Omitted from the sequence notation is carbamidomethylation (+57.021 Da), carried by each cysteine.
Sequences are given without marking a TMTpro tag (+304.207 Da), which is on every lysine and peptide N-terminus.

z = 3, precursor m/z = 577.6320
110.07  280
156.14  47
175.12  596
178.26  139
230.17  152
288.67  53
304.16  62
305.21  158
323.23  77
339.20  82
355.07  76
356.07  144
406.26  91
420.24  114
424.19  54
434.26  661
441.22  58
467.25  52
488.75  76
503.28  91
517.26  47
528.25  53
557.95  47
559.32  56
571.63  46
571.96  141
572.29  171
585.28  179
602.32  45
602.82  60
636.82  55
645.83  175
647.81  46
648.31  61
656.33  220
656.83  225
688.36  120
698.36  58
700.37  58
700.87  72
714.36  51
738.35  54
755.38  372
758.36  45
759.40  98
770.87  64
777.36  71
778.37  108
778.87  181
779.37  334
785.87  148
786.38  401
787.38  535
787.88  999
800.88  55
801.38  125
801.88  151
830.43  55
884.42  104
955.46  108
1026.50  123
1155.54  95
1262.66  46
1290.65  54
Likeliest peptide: DREAAEGLGSHER
Confidence: 99%
Mods: only the fixed ones
Calculated mass: 1729.8668 Da
Matched intensity: 47%
Protein's organism: Mus musculus
Peak labels:
m/z 175.12: y1
m/z 755.38: y7
m/z 110.07: H immonium
m/z 656.83: y12++ isotope
m/z 656.33: y12++
m/z 585.28: y5
m/z 645.83: b10++
m/z 572.29: p-NH3+++ isotope
m/z 305.21: cleaved tag
m/z 571.96: p-NH3+++
m/z 1026.50: y10
m/z 688.36: b3-NH3
m/z 420.24: b1
m/z 955.46: y9
m/z 884.42: y8
m/z 759.40: b4-NH3
m/z 1155.54: y11
m/z 488.75: b6++
m/z 304.16: y2
m/z 648.31: y12-NH3++ isotope
m/z 602.82: b9++ isotope
m/z 698.36: y6
m/z 441.22: y3
m/z 559.32: b2-NH3
m/z 636.82: b10-H2O++
m/z 830.43: b5-NH3
m/z 738.35: y7-NH3
m/z 424.19: y3-NH3
m/z 1290.65: b10
m/z 528.25: y4
m/z 288.67: b2++
m/z 714.36: b11++
m/z 517.26: b7++
m/z 1262.66: a10
m/z 571.63: p-H2O+++
m/z 647.81: y12-NH3++
m/z 602.32: b9++

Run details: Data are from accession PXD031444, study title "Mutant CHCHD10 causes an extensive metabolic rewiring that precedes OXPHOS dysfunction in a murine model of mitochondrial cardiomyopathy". The sample under study is from Mus musculus. Conditions of this sample: material: heart. Protein digestion was performed with trypsin. The instrument was Orbitrap Fusion Lumos, and the fragmentation method was HCD.